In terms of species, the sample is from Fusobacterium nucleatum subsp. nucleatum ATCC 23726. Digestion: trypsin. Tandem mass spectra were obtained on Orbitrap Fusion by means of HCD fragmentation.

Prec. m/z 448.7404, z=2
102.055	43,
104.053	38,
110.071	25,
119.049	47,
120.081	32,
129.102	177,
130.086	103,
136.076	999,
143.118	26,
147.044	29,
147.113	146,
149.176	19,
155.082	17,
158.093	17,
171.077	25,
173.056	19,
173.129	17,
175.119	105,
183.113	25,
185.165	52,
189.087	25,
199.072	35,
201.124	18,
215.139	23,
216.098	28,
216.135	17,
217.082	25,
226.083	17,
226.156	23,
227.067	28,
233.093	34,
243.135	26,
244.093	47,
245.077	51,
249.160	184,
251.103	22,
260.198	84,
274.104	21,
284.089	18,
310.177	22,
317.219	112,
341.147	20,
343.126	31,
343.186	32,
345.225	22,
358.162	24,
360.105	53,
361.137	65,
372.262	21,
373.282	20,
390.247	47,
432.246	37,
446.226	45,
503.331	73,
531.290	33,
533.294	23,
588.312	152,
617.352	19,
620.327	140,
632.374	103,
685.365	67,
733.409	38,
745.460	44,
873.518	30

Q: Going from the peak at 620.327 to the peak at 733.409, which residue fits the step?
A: The residue matching the gap of 113.082 is leucine or isoleucine (L/I), residue mass 113.084.

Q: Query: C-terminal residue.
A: K, that is, lysine.

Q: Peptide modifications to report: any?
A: Yes, it bears deamidation on N5.

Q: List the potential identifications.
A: YLSTN(deam)GLK
How sure: 98%
Alternatives: nothing close

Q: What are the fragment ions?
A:
129.10 y1-H2O
130.09 y1-NH3
136.08 immonium Y
147.11 y1
171.08 internal-ST-H2O
173.06 internal-N(deam)G
173.13 internal-LS-CO
183.11 internal-LS-H2O
189.09 internal-ST
199.07 internal-TN(deam)-H2O
201.12 internal-LS
217.08 internal-TN(deam)
249.16 a2
260.20 y2
274.10 internal-TN(deam)G
317.22 y3
361.14 internal-STN(deam)G
432.25 y4
533.29 y5
620.33 y6
733.41 y7

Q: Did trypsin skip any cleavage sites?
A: Missed sites: 0.

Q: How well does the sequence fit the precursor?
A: The error is +1.3 ppm relative to the theoretical m/z of 448.7398.

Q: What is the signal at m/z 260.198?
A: Ion y2 is the peak at m/z 260.198: the last 2 residues (LK), charge 1+.